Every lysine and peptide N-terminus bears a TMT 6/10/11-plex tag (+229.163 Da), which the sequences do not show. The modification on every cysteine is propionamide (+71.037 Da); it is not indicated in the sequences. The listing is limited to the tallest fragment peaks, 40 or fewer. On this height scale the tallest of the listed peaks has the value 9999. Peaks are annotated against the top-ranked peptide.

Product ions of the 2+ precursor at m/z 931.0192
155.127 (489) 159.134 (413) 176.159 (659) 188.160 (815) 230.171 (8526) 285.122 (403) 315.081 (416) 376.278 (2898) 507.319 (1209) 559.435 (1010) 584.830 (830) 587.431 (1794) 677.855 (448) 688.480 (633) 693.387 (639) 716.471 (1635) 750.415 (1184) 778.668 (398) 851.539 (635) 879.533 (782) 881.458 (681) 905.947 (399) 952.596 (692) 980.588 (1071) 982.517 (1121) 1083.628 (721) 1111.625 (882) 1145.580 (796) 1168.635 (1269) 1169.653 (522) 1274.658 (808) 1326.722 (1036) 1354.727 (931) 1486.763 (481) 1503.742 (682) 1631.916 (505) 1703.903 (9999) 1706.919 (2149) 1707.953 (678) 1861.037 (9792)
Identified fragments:
1861.04 → parent
230.17 → whole tag
376.28 → y(1)
587.43 → b(1)
716.47 → b(2)
1168.64 → b(6)
507.32 → y(2)
750.42 → y(4)
982.52 → y(6)
980.59 → b(4)
559.44 → a(1)
1354.73 → b(7)
1111.63 → b(5)
584.83 → b(6)^2
1145.58 → y(7)
879.53 → b(3)
1083.63 → a(5)
881.46 → y(5)
693.39 → y(3)
851.54 → a(3)
688.48 → a(2)
677.86 → b(7)^2
Candidate: KEYTMGWMK [99%]
Formula: C77[13C]12H140N15[15N]3O20S2 | Theoretical neutral mass: 1860.0246 Da | Intensity explained: 65% | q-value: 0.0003 | Source protein: NAD-dependent protein deacetylase sirtuin-2 (Sirt2, Q8VDQ8) | Residues: 202-210 | Species: Mus musculus | Neutral mass: 1860.024 Da | Stretches of unproven order: none

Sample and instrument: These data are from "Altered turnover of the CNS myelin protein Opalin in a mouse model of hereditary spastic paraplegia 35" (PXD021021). Sample species: Mus musculus. Sample details: material: brain myelin; mixed conditions: wild type and FA2H knockout at 6, 13 and 17 months. Protease used: trypsin. Instrument = LTQ Orbitrap Velos. Multiply charged fragments may be listed at their singly charged m/z, since the data were charge-deconvoluted.